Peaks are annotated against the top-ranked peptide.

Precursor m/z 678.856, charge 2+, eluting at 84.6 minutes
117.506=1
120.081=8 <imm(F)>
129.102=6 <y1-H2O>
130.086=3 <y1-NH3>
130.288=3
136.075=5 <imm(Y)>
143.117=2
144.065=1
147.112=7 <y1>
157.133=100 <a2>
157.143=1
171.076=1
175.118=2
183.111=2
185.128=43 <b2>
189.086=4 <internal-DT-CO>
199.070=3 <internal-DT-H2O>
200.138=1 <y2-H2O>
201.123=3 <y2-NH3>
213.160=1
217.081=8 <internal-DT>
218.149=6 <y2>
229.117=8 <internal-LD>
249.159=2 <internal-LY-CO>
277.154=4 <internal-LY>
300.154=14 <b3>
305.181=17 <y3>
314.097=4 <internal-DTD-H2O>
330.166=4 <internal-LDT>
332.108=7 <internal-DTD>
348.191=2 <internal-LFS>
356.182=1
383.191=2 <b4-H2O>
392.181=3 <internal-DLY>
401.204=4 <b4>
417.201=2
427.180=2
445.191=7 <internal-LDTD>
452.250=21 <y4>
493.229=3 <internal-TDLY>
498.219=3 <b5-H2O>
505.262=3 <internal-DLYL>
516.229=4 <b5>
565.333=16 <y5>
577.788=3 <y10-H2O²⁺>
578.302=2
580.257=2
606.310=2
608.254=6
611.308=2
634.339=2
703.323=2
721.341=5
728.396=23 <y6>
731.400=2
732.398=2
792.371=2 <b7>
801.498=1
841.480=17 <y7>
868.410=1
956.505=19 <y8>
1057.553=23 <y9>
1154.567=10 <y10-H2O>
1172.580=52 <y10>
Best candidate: ALDTDLYLFSAK, probability 99%
Calculated mass: 1355.6973 Da
Cleavages seen: 10 of 11
Residues whose order the peaks leave open: A1-L2

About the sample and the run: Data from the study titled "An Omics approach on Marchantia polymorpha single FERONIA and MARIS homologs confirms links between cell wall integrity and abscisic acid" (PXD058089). Material from Marchantia polymorpha was analysed. Experimental condition: run type: fraction series; material: thallus with rhizoids; pooled conditions: Tak-1, Tak-2, Mpfer-1, Mpmri-1; extract: strong cation exchange fractionation; fraction: SCX fraction 7. Protease used: trypsin. The fragmentation method was HCD, and the measurements were made on Q Exactive Plus.